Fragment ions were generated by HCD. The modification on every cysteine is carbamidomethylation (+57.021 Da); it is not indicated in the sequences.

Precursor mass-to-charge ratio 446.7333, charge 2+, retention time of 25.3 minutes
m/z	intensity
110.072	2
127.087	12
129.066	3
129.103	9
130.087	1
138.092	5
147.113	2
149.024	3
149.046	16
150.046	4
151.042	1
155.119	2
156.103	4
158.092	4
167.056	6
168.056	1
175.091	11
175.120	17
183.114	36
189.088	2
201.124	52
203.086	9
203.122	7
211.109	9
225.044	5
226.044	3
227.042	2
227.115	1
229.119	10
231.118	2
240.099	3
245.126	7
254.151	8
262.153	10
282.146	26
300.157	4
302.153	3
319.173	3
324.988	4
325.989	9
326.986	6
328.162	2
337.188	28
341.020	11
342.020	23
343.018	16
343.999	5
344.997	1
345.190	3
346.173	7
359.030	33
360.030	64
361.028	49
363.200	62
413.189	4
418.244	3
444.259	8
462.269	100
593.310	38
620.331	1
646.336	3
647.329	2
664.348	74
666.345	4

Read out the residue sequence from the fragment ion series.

The precursor ion (m/z 446.7333, charge 2+) has a neutral mass of 891.452 Da.

Stepping through the y ions from the C-terminus, beginning from water plus a proton (19.018):
y1 175.120: +156.102 = R
y2 262.153: +87.033 = S
y3 363.200: +101.047 = T
y4 462.269: +99.069 = V
y5 593.310: +131.041 = M
y6 664.348: +71.038 = A
Between the last y ion and the whole peptide (MH+): 228.11 = possibly D + L/I, or E + V, or M + P

b-ion ladder, read starting at the N-terminus, from a single proton (1.007):
b2 229.119: +228.112 = possibly D + L/I, or E + V, or M + P
b3 300.157: +71.038 = A

Sequence with mass gaps: {228.112}AMVTSR.

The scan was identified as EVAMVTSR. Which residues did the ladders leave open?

228.112 Da is EV, whose residues add up to 228.111.
Peptide mass: 891.448 Da (calculated).

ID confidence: 0.99
Assignments: [(158.09, "y1-NH3"), (175.09, "int. AM-CO"), (175.12, "y1"), (189.09, "int. TS"), (201.12, "a2"), (203.09, "int. AM"), (203.12, "int. MV-CO"), (211.11, "b2-H2O"), (229.12, "b2"), (231.12, "int. MV"), (245.13, "y2-NH3"), (262.15, "y2"), (282.15, "b3-H2O"), (300.16, "b3"), (302.15, "int. VAM"), (345.19, "y3-H2O"), (346.17, "y3-NH3"), (363.20, "y3"), (413.19, "b4-H2O"), (444.26, "y4-H2O"), (462.27, "y4"), (593.31, "y5"), (646.34, "y6-H2O"), (664.35, "y6")]